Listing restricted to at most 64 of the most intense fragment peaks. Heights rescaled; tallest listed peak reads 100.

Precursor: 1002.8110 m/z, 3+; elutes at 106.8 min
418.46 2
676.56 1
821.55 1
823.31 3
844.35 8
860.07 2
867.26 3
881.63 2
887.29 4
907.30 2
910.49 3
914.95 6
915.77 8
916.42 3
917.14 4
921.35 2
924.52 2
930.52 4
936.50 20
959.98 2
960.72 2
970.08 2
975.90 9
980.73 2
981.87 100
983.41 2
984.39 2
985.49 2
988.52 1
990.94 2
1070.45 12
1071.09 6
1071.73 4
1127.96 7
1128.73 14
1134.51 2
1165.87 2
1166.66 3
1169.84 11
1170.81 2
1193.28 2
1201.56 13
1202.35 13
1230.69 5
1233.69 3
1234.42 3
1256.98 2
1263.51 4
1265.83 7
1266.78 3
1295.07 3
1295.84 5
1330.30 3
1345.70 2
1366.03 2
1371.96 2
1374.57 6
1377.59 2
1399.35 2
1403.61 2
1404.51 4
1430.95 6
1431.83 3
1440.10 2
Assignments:
- 418.46: y4
- 915.77: y16++
- 1070.45: y18++
- 1127.96: y19++
- 1201.56: y20++
- 1265.83: y21++
- 844.35: y21+++
- 1330.30: y22++
- 936.50: y23+++
- 867.26: b7
- 1234.42: b10
- 1230.69: b20++
- 1295.07: b21++
- 1430.95: b24++
Top hit: SIFEKM[Oxidation]DFYGHEELVFARDEETGLK
Match probability: 0.99
Theoretical neutral mass: 3005.4117 Da; Precursor error: -0.2 ppm; Cleavages seen: 11 of 24; Species: Eubacterium maltosivorans; Observed mass: 3005.411 Da; Residues whose order the peaks leave open: S1-I2, F8-Y9, H11-E20, T22-L24

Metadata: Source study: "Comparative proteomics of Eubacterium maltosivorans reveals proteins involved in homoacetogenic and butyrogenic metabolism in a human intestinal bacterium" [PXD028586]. This sample is of Eubacterium maltosivorans origin. The sample: material: cells; time: late exponential phase. Proteins were cut into peptides with trypsin. Acquisition details: instrument LTQ Orbitrap, fragmentation CID. MS2 resolution: low (0.5 m/z tolerance).